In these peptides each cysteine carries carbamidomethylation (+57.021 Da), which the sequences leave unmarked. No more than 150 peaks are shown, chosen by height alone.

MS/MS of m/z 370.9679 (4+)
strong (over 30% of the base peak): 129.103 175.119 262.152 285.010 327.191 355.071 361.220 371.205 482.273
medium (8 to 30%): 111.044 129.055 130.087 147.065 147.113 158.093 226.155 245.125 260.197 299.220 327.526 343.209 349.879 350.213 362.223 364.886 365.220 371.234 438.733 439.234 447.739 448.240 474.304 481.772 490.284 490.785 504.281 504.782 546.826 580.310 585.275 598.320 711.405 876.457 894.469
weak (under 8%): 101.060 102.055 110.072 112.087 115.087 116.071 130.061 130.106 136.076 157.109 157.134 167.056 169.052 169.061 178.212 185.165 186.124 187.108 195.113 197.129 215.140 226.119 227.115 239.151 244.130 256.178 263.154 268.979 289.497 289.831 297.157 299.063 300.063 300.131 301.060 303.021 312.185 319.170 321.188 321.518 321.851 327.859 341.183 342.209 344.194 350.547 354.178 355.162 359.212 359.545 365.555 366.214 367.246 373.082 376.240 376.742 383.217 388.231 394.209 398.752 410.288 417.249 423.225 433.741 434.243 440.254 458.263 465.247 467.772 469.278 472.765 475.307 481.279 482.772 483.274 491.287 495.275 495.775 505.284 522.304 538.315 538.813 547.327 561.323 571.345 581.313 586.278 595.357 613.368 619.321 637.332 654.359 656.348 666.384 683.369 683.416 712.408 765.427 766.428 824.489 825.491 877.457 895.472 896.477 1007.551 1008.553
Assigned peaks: 361.220: y3, 262.152: y2, 175.119: y1, 474.304: y4, 504.281: b9++, 447.739: b8++, 362.223: y3 M+1, 245.125: y2-NH3, 438.733: b8-H2O++, 894.469: b8, 504.782: b9++ M+1, 371.234: int KEI, 448.240: b8++ M+1, 711.405: int PKDKEI, 439.234: b8-H2O++ M+1, 158.093: y1-NH3, 343.209: y3-H2O, 876.457: b8-H2O, 598.320: int PKDKE, 895.472: b8 M+1, 394.209: b4, 263.154: y2 M+1, 297.157: b3, 765.427: b7, 469.278: int KPKD, 475.307: y4 M+1, 383.217: b7++, 1007.551: b9, 712.408: int PKDKEI M+1, 637.332: b6, 619.321: b6-H2O, 495.275: b9-H2O++, 877.457: b8-H2O M+1, 344.194: y3-NH3, 522.304: b5, 102.055: immonium E, 505.284: b9++ M+2, 495.775: b9-H2O++ M+1, 766.428: b7 M+1, 319.170: b6++, 1008.553: b9 M+1, 157.109: y1-H2O, 112.087: immonium R-NH3, 341.183: int PKD, 169.061: b2, 366.214: a4, 896.477: b8 M+2
Sequence: (-18.01)-EGKPKDKEILVSR
Match probability: 0.99
Elemental formula: C65H113N19O20; Mass error: +1.1 ppm; Share of listed intensity explained: 37%; Backbone bonds with an ion: 11 of 12; Observed mass: 1479.842 Da; Order taken from the database: E1-G2

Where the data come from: Species: Borreliella burgdorferi. The sample: run type: fraction series; strain: B31-5A4; extract: total proteome, high pH reversed-phase fractionation; fraction: fraction 2.